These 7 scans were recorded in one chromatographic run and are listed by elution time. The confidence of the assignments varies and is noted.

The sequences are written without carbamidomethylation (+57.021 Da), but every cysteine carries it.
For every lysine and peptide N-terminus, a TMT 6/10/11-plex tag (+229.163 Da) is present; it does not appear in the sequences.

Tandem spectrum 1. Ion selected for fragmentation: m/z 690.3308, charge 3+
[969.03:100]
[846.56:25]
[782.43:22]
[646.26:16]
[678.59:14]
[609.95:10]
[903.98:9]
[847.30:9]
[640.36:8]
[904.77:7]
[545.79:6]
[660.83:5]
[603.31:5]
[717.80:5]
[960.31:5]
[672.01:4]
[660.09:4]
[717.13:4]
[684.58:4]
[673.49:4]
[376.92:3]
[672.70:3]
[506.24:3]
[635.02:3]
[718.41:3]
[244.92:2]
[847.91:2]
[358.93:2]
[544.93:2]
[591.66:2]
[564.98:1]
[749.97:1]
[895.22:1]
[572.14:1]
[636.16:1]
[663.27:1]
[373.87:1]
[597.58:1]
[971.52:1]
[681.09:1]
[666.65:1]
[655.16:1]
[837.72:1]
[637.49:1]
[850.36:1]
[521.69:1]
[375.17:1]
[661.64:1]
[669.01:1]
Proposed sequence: KNTGTEETNEEDEN at M+1
Confidence in the match: strong, 90%
Close rivals: KN[Deamidated]TGTEETNEEDEN (very weak, 10%)
Deamidation and a 13C precursor both add about 1 Da.
Calculated mass: 2066.9646 Da
Intensity explained: 21%
Organism: Mus musculus
Measured neutral mass: 2067.971 Da (M+1 peak)
Identified fragments, assuming the first: {"y3": 376.92, "y5": 635.02, "b5": 960.31, "b7²⁺": 609.95, "b8²⁺": 660.09, "b9²⁺": 717.13, "b11²⁺": 846.56, "b12²⁺": 903.98, "y2-NH3": 244.92, "y5 M+1": 636.16}

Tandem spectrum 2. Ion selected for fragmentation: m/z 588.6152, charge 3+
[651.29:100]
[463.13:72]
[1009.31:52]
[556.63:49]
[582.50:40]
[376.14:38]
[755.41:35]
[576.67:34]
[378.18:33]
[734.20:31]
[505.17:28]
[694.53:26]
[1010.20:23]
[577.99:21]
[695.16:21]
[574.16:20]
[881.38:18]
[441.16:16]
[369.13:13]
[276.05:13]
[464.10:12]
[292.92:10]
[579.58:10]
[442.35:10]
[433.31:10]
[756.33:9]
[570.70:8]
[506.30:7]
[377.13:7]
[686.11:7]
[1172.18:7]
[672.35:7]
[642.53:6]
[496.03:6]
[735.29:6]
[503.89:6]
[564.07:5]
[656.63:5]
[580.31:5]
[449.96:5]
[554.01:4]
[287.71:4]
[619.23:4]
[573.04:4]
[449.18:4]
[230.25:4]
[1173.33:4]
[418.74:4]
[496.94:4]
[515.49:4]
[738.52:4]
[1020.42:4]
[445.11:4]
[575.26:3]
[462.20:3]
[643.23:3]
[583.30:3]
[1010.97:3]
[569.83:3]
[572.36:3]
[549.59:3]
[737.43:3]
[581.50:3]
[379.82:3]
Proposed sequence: NCN[Deamidated]DFQYESK
Confidence in the match: moderate, 80%
Close rivals: N[Deamidated]CNDFQYESK (very weak, 20%)
The doubt is over which residue is modified.
Measured neutral mass: 1762.824 Da
Identified fragments, assuming the first: {"y1": 376.14, "y2": 463.13, "y4": 755.41, "y4²⁺": 378.18, "b3": 619.23, "b4": 734.20, "b5": 881.38, "b5²⁺": 441.16, "b6": 1009.31, "b6²⁺": 505.17, "b8²⁺": 651.29, "b9²⁺": 694.53, "y2-H2O": 445.11, "y3-H2O": 574.16, "y5-H2O²⁺": 433.31, "b7-H2O²⁺": 577.99, "parent-H2O³⁺": 582.50, "y1 M+1": 377.13, "y2 M+1": 464.10, "b4 M+1": 735.29, "y4 M+1": 756.33, "b6 M+1": 1010.20}

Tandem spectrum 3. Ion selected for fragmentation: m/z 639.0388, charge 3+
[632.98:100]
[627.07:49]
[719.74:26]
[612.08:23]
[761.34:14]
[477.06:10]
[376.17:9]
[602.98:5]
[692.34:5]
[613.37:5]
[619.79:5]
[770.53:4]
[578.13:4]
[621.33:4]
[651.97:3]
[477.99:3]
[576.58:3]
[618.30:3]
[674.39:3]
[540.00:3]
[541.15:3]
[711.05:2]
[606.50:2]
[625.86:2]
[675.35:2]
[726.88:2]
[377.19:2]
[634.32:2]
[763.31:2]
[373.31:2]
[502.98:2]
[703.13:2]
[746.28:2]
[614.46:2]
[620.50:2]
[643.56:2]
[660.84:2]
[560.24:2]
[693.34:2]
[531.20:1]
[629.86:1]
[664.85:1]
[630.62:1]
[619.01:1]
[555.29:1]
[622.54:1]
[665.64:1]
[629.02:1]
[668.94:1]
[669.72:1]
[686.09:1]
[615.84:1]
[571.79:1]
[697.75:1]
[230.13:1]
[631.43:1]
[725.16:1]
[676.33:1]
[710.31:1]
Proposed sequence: VLVAPPSEEANTTK at M+1
Confidence in the match: very strong, 99%
Calculated mass: 1913.0875 Da
Intensity explained: 29%
Organism: Mus musculus
Measured neutral mass: 1914.095 Da (M+1 peak)
Identified fragments: {"y1": 376.17, "y2": 477.06, "y3": 578.13, "y4": 692.34, "y10²⁺": 651.97, "b12²⁺": 719.74, "b4 or b10²⁺": 612.08, "b13-H2O²⁺ or b13-NH3²⁺": 761.34, "y1 M+1": 377.19, "y2 M+1": 477.99, "y4 M+1": 693.34}

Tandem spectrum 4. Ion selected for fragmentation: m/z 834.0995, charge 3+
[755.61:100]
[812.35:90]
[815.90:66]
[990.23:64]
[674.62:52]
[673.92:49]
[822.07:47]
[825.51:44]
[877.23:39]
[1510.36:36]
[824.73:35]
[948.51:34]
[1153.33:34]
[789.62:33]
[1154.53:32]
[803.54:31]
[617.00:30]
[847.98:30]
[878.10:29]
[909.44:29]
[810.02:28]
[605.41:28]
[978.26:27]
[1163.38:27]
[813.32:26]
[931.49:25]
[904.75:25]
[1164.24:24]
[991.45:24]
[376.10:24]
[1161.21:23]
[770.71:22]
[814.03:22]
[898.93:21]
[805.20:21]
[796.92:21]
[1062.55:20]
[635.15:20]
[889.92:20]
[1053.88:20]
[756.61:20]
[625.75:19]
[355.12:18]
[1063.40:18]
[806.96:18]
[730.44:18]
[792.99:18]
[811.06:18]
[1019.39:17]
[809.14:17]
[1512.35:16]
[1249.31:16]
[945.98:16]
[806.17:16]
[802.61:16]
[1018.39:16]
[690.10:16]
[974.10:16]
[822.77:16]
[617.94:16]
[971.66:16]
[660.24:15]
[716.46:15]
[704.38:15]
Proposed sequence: RFVSQTNGNLYIANVESSDR at M+1
Confidence in the match: strong, 95%
Calculated mass: 2498.2717 Da
Intensity explained: 28%
Organism: Mus musculus
Measured neutral mass: 2499.277 Da (M+1 peak)
Identified fragments: {"y8": 877.23, "y9": 990.23, "y10": 1153.33, "b6": 948.51, "b7": 1062.55, "b10²⁺": 673.92, "b11²⁺": 755.61, "b12²⁺": 812.35, "b14²⁺": 904.75, "b16²⁺": 1018.39, "b19²⁺": 1163.38}

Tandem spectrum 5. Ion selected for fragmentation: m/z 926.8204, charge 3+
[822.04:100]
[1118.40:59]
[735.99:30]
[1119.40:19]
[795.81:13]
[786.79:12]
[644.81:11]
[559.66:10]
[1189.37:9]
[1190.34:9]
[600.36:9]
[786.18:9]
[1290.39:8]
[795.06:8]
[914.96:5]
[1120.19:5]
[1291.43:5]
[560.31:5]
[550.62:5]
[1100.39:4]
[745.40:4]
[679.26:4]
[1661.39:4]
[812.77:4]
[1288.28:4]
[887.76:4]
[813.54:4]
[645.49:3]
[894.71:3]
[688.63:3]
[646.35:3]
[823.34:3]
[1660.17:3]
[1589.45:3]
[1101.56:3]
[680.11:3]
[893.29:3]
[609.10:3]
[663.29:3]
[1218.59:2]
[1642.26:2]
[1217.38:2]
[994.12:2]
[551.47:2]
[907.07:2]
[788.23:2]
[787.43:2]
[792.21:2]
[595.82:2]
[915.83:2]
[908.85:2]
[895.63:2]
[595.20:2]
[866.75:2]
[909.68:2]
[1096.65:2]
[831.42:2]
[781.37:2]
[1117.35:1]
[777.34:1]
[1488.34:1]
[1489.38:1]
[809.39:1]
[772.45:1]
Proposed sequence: ATSVAEDQSVASLTAPQTEETGK
Confidence in the match: strong, 90%
Calculated mass: 2777.4336 Da
Precursor error: +2.1 ppm
Intensity explained: 62%
Measured neutral mass: 2777.439 Da
Identified fragments: {"y4": 663.29, "y6": 893.29, "y9": 1189.37, "y10": 1290.39, "b10": 1217.38, "b11": 1288.28, "b11²⁺": 644.81, "b14": 1589.45, "b14²⁺": 795.81, "b18²⁺": 994.12, "b12-H2O²⁺": 679.26, "b13-H2O²⁺": 735.99, "b14-H2O²⁺": 786.18, "y8²⁺ or b9²⁺": 559.66, "b15-H2O²⁺ or y14-H2O²⁺": 822.04, "y8 or b9": 1118.40, "y10 M+1": 1291.43}

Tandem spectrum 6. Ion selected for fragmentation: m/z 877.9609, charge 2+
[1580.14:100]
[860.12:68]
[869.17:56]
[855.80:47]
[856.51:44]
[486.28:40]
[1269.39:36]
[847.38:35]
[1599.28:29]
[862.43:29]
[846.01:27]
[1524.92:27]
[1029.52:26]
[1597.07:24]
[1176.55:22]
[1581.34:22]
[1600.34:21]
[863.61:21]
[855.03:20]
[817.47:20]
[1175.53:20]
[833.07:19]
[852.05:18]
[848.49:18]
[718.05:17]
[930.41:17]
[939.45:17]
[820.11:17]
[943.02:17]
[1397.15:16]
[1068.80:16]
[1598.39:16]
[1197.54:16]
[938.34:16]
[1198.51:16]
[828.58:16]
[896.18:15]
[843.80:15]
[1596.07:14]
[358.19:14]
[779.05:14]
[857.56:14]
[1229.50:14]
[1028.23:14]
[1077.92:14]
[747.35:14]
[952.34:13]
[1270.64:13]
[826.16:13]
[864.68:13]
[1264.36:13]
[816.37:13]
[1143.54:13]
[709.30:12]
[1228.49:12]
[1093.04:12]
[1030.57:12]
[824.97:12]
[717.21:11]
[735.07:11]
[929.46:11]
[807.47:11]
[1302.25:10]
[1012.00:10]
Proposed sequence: GAQACVLVFSTTDR at M+1
Confidence in the match: very strong, 99%
Calculated mass: 1752.9032 Da
Intensity explained: 12%
Measured neutral mass: 1753.907 Da (M+1 peak)
Identified fragments: {"y8": 938.34, "y10": 1197.54, "b2": 358.19, "b3": 486.28, "b5": 717.21, "b6": 816.37, "b7": 929.46, "b9": 1175.53, "y6-NH3": 709.30, "y7-H2O": 807.47}

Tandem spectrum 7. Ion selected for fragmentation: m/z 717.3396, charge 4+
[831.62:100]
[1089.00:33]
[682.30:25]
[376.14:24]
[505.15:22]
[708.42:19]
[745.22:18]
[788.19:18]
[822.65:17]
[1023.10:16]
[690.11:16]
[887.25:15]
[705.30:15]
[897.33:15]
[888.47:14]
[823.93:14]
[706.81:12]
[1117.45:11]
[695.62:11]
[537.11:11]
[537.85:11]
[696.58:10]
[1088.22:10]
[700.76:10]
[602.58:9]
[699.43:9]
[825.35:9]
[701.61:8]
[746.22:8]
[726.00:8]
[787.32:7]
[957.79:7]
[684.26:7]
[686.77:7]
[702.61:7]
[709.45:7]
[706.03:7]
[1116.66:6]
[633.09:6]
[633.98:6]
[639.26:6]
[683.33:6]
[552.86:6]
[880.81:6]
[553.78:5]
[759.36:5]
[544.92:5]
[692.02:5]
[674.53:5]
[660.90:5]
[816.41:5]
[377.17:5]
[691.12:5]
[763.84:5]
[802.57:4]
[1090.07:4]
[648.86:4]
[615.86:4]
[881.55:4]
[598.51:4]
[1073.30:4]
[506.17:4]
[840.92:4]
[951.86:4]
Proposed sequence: DAAEAEAWMGEQELHM[Oxidation]MGQEK at M+1
Confidence in the match: moderate, 70%
Close rivals: DAAEAEAWMGEQELHMM[Oxidation]GQEK at M+1 (very weak, 25%)
The doubt is over which residue is modified.
Measured neutral mass: 2865.329 Da (M+1 peak)
Identified fragments, assuming the first: {"y1": 376.14, "y2": 505.15, "y3": 633.09, "y4": 690.11, "y12²⁺": 831.62, "y13²⁺": 897.33, "b6": 816.41, "b7": 887.25, "b8": 1073.30, "b11²⁺": 695.62, "b14²⁺": 880.81, "b16²⁺": 1023.10, "b17²⁺ or y7-NH3": 1088.22, "y1 M+1": 377.17, "y2 M+1": 506.17, "y4 M+1": 691.12}

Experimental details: The study covers Homo sapiens and Mus musculus. The sample: material: hippocampus; tmt channels: Ubqln2 knockout and wild type littermates mixed; method: TMT10-plex SPS-MS3, Orbitrap Fusion; fraction: 8. Cleaved with trypsin. Note that fragmentation was by CID. Low-resolution MS/MS; allow 0.5 m/z on fragment masses.